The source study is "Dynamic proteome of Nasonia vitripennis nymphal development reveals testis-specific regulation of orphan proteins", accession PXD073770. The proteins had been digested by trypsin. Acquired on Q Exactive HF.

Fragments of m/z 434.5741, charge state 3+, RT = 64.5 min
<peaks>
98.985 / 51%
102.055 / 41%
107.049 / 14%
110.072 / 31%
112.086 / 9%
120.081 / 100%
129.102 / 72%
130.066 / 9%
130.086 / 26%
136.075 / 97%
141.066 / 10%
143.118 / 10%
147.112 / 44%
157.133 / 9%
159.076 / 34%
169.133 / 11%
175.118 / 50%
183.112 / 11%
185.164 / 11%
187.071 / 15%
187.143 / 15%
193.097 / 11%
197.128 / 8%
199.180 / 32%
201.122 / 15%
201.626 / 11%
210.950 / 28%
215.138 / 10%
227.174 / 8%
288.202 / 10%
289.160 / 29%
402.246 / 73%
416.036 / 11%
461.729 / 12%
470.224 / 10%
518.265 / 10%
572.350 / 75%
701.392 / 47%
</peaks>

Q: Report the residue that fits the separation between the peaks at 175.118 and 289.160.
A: Here the gap is 114.042, a match for asparagine (N) with its residue mass of 114.043.

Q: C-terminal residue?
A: R, that is, arginine.

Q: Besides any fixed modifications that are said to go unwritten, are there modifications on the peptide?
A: No, there is none to report.

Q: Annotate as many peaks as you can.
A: 102.055 imm(E); 112.086 imm(R-NH3); 159.076 a2; 175.118 y1; 187.071 b2; 201.626 y3^2+; 289.160 y2; 402.246 y3; 470.224 b5-H2O; 572.350 y5; 701.392 y6

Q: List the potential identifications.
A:
- GEVTTIEGIINR: near certain